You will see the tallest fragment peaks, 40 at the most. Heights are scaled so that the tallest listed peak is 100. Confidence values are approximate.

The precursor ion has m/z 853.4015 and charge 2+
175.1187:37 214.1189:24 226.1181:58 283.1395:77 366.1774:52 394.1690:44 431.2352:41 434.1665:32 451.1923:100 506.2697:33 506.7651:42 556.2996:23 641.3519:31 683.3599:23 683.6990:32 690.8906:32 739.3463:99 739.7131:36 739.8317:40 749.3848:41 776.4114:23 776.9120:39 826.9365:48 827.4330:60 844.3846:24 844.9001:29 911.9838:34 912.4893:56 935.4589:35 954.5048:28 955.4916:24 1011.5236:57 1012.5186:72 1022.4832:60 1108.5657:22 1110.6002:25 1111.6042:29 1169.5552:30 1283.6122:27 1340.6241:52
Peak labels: y(1) +R (175.1187); y(7) (749.3848); y(8) +W (935.4589); y(9) +S (1022.4832); y(10) +F (1169.5552); y(11) +N (1283.6122); y(12) +G (1340.6241); y(13) 2+ +H (739.3463); b(3) +LDH (366.1774); prec-H2O 2+ (844.3846); prec-NH3 2+ (844.9001)
Leading candidate: LDHGNFSWGSESITR [0.99]
Modified residues: none; Molecular formula: C74H108N22O25; Precursor mass error: +1.7 ppm; Share of listed intensity explained: 29%; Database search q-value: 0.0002; Observed mass: 1704.788 Da; Stretches of unproven order: L1-D2, G9-T14

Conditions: Protein cleavage by trypsin. Peptides were fragmented with HCD and the spectra were recorded on Q Exactive HF-X.